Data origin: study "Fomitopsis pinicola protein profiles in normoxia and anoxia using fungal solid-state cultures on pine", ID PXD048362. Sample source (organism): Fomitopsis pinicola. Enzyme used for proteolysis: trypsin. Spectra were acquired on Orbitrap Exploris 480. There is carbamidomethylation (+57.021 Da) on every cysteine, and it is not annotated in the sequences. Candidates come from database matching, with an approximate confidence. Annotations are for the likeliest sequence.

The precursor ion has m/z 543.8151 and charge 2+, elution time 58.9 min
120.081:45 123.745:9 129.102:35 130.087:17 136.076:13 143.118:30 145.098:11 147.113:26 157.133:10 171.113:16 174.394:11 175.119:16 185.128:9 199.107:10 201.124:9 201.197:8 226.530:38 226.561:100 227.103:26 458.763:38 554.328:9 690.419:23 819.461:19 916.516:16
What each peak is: 147.113 is y1 +K | 690.419 is y6 | 819.461 is y7 +E | 916.516 is y8 +P | 458.763 is y8++ | 171.113 is b2 +VA | 129.102 is y1-H2O | 130.087 is y1-NH3 | 143.118 is a2
Best hit: VAPEMISLVK
Match probability: 0.90
Mods: none; Precursor mass error: +0.2 ppm; Bond coverage: 4 of 9; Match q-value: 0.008; Precursor neutral mass: 1085.616 Da; Residues whose order the peaks leave open: V1-A2, M5-V9